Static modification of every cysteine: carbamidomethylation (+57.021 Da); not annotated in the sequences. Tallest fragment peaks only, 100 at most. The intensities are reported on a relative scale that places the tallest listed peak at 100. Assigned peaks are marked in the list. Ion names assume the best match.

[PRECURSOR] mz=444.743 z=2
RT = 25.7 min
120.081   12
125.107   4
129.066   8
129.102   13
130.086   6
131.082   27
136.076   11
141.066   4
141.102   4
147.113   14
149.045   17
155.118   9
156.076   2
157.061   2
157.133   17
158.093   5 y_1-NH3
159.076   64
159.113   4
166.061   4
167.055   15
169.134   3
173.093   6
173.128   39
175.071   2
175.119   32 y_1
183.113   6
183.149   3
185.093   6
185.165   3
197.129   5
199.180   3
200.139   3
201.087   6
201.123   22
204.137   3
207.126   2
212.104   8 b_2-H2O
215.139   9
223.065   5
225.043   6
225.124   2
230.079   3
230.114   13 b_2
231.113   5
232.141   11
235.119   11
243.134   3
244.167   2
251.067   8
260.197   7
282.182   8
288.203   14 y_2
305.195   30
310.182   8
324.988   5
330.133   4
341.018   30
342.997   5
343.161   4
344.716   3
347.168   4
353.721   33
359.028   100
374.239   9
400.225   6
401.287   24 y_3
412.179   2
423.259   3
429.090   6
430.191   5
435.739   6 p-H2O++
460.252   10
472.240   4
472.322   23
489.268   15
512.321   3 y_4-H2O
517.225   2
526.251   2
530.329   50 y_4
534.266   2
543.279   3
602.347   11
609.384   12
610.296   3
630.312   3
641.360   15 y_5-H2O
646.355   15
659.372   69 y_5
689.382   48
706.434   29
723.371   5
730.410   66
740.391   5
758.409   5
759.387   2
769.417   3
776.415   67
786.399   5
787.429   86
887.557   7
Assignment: QTEELIR (fairly confident, 90%); or TQEELIR (doubtful, 5%)
These differ by one swap of neighbours.
Mods: none; Chemical formula: C37H65N11O14; Theoretical neutral mass: 887.4712 Da; Bonds covered: 5 of 6; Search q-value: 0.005; Protein match: Rho guanine nucleotide exchange factor 15 (ARHGEF15, O94989); Location: 607-613; Protein's organism: Homo sapiens; Observed mass: 887.471 Da; Order taken from the database: Q1-T2

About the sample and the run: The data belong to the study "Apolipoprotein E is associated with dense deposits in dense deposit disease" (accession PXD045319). Species sampled: Homo sapiens. Peptides were generated by digestion with trypsin.